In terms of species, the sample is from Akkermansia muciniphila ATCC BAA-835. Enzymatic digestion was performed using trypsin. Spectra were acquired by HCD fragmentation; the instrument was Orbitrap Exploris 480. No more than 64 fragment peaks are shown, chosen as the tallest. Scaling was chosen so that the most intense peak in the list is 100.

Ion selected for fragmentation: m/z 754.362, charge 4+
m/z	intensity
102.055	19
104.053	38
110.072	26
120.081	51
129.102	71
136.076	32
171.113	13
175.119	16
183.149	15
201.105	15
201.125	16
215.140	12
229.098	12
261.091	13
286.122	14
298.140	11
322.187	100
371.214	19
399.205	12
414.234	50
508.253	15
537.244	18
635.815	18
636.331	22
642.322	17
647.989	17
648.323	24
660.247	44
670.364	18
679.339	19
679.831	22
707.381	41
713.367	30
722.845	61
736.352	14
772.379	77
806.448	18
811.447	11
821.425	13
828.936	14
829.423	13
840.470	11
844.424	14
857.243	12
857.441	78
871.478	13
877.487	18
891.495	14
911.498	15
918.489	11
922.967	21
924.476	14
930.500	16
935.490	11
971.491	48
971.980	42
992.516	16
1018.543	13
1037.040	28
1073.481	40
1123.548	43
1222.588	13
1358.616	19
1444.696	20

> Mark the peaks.
175.119 = y1; 322.187 = y2; 508.253 = y4; 707.381 = y6; 806.448 = y7; 877.487 = y8; 992.516 = y9; 1123.548 = y10; 635.815 = y11²⁺; 679.339 = y12²⁺; 1444.696 = y13; 722.845 = y13²⁺; 772.379 = y14²⁺; 828.936 = y15²⁺; 857.441 = y16²⁺; 922.967 = y17²⁺; 971.491 = y18²⁺; 647.989 = y18³⁺; 414.234 = b4; 642.322 = b6; 713.367 = b7; 1073.481 = b10; 537.244 = b10²⁺; 1358.616 = b13; 736.352 = b14²⁺; 171.113 = internal-VA; 286.122 = internal-PMG; 399.205 = internal-VAPM; 660.247 = internal-PMAMND; 104.053 = M immonium; 120.081 = F immonium; 648.323 = y18³⁺ iso1

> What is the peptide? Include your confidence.
DKVAPMAMNDPMGIVSSFMDAVAKADFR (confidence 0.99)